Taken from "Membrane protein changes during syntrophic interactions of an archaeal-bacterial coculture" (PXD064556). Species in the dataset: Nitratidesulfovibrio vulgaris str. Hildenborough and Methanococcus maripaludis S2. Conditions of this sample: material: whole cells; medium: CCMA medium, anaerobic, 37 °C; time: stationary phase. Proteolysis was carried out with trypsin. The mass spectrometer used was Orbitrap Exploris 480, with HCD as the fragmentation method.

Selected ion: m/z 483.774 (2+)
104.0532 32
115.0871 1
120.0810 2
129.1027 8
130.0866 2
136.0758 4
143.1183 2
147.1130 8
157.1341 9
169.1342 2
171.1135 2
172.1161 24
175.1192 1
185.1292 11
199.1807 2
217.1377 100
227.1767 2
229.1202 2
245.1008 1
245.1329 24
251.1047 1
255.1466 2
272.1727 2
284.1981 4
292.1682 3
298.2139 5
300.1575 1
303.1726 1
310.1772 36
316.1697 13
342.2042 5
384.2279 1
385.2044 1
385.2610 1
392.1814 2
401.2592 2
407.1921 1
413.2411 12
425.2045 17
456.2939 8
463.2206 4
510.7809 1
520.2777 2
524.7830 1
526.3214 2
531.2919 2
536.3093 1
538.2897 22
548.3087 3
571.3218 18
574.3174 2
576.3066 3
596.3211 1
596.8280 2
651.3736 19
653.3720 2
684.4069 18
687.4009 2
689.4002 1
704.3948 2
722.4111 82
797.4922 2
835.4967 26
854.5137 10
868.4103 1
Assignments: 217.1377 (a2), 722.4111 (y6), 310.1772 (y2), 104.0532 (imm. M), 835.4967 (y7), 245.1329 (b2), 538.2897 (y4), 651.3736 (y5), 425.2045 (y3), 316.1697 (b3), 413.2411 (int AILD), 185.1292 (int LA), 157.1341 (int LA-CO), 147.1130 (y1), 129.1027 (y1-H2O), 298.2139 (int LAI), 342.2042 (int ILD), 136.0758 (imm. Y), 292.1682 (y2-H2O), 199.1807 (int IL-CO), 130.0866 (y1-NH3), 392.1814 (int LDY), 229.1202 (int LD), 704.3948 (y6-H2O), 227.1767 (int IL), 520.2777 (y4-H2O), 407.1921 (y3-H2O)
Sequence: MLAILDYK
Reliability: high, 99%
Elemental formula: C45H75N9O12S | Calculated mass: 965.5256 Da | Bonds covered: 7 of 7 | Organism: Nitratidesulfovibrio vulgaris | Observed mass: 965.533 Da | Order taken from the database: none
Further peaks fit a co-eluting peptide: LGIIDALPR, charge 2, m/z 484.30; its peaks: 171.1135 (b2), 175.1192 (y1), 272.1727 (y2), 284.1981 (b3), 456.2939 (y4), 571.3218 (y5), 684.4069 (y6), 797.4922 (y7), 854.5137 (y8)